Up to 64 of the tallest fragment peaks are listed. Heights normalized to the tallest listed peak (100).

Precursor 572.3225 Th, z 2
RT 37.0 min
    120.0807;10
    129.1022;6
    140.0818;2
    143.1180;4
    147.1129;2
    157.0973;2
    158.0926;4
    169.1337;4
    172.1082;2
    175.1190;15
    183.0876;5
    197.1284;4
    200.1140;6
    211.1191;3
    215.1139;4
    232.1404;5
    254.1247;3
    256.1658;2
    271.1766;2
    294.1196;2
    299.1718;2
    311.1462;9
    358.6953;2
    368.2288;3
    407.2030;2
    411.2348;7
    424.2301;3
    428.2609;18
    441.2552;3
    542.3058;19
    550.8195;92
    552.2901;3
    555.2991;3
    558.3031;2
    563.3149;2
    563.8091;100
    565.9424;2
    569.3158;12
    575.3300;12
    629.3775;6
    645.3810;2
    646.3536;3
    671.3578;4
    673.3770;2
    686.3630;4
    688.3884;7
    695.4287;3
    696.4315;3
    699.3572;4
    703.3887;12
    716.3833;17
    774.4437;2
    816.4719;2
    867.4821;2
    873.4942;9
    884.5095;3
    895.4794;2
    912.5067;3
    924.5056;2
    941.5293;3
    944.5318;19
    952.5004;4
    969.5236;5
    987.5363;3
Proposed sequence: [Carbamyl]-RAGLQFPVGR
Est. probability: 99%
Mods: carbamylation on the N-terminus; Precursor mass error: -0.4 ppm; Share of listed intensity explained: 66%; Bonds covered: 8 of 9; Precursor neutral mass: 1142.630 Da; Stretches of unproven order: P7-V8
Ions assigned: 175.1190 y1 | 232.1404 y2 | 428.2609 y4 | 575.3300 y5 | 703.3887 y6 | 816.4719 y7 | 873.4942 y8 | 944.5318 y9 | 200.1140 b1 | 441.2552 b4 | 569.3158 b5 | 716.3833 b6 | 358.6953 b6++ | 912.5067 b8 | 969.5236 b9 | 158.0926 y1-NH3 | 215.1139 y2-NH3 | 411.2348 y4-NH3 | 558.3031 y5-NH3 | 686.3630 y6-NH3 | 254.1247 b2-NH3 | 311.1462 b3-NH3 | 424.2301 b4-NH3 | 552.2901 b5-NH3 | 699.3572 b6-NH3 | 895.4794 b8-NH3 | 952.5004 b9-NH3 | 688.3884 a6 | 884.5095 a8 | 941.5293 a9 | 563.3149 precursor-H2O++ | 563.8091 precursor-NH3++ | 129.1022 internal VG-CO | 157.0973 internal VG | 169.1337 internal PV-CO | 197.1284 internal PV | 299.1718 internal GLQ | 120.0807 F immonium

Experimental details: The material is from Homo sapiens. Fragmentation method: HCD.